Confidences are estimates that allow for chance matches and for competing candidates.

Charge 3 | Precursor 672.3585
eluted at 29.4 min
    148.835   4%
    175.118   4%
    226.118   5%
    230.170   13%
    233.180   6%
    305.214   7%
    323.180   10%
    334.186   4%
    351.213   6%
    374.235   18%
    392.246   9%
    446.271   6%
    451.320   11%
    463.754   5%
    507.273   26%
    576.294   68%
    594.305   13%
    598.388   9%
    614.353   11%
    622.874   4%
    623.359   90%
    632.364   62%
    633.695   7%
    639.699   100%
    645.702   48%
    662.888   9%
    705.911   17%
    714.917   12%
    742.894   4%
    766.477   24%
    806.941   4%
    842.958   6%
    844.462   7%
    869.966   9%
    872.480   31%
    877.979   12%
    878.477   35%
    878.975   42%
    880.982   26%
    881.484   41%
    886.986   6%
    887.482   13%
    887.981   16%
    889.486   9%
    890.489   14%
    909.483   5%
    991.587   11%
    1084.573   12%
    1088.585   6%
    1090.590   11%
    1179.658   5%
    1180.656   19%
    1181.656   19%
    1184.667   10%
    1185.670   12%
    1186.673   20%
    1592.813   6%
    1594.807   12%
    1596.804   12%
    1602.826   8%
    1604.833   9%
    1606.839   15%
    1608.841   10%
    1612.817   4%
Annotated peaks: [(451.320, "y1+"), (598.388, "y2+"), (766.477, "y4+"), (991.587, "y6+"), (622.874, "y8++"), (392.246, "b1+"), (507.273, "b2+"), (662.888, "y9-NH3++"), (705.911, "y10-H3PO4++"), (576.294, "b3-H3PO4+"), (463.754, "b6-H3PO4++"), (639.699, "parent-H3PO4+++"), (351.213, "int(PPR)"), (305.214, "cleaved tag")]
Peptide call: (+304.21)-SDS(+79.97)PPRPQPAFK(+304.21)
Probability: 99%
Modifications: a TMTpro tag on the N-terminus, phosphorylation on S3 and a TMTpro tag on K12
Calculated mass: 2014.0534 Da
Intensity explained: 28%
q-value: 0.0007
Protein: Reticulon-4 (RTN4, Q9NQC3)
Position in protein: 13-24
Species: Homo sapiens
Precursor neutral mass: 2014.054 Da
Specificity: one end was not made by the enzyme
Stretches of unproven order: S3-P4, P5-R6, P7-Q8, P9-A10

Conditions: The analysed material came from Homo sapiens. The sample: strain: RPE1; material: cells; tmt mix: wild type and Cdh1 mutant, barasertib and untreated. Protease for the digest: trypsin. Run on Orbitrap Eclipse, fragmented with HCD.